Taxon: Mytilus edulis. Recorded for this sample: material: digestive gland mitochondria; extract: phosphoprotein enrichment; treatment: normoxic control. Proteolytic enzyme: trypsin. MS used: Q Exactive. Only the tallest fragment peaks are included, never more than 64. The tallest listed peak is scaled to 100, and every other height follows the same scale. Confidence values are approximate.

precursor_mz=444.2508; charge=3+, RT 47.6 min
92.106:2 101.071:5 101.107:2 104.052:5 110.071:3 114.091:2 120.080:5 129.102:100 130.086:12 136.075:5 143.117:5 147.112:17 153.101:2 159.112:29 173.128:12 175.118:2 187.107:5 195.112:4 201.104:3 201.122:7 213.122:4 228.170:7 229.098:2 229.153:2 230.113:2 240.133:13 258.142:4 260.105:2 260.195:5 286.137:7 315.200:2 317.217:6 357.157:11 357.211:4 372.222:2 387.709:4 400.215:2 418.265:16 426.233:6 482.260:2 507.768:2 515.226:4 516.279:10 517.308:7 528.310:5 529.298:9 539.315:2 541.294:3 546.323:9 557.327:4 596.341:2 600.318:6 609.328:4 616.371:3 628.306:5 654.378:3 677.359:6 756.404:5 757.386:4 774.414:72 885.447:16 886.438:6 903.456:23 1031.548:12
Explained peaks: 147.112 is y1, 260.195 is y2, 317.217 is y3, 159.112 is y3^2+, 418.265 is y4, 546.323 is y5, 677.359 is y6, 774.414 is y7, 387.709 is y7^2+, 903.456 is y8, 1031.548 is y9, 516.279 is y9^2+, 609.328 is y11^2+, 201.122 is b2, 557.327 is b5, 654.378 is b6, 507.768 is b9^2+, 129.102 is y1-H2O, 130.086 is y1-NH3, 528.310 is y5-H2O, 529.298 is y5-NH3, 756.404 is y7-H2O, 757.386 is y7-NH3, 885.447 is y8-H2O, 600.318 is y11-H2O^2+, 539.315 is b5-H2O, 173.128 is a2, 187.107 is int SV, 201.104 is int PM-CO, 228.170 is int VK, 229.098 is int PM, 230.113 is int QT, 240.133 is int KE-H2O, 258.142 is int KE, 260.105 is int MQ, 315.200 is int SVK, 357.157 is int PMQ, 357.211 is int VKE, 400.215 is int QTGI, 515.226 is int PMQTG, 628.306 is int PMQTGI, 101.071 is Imm-Q, 101.107 is Imm-K, 104.052 is Imm-M
Hits:
1) ISVKEPMQTGIK (confident)
Modified residues: none | Elemental formula: C58H103N15O18S | Error: -1.5 ppm | Share of listed intensity explained: 87% | Bond coverage: 11 of 11 | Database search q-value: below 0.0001 | Order taken from the database: none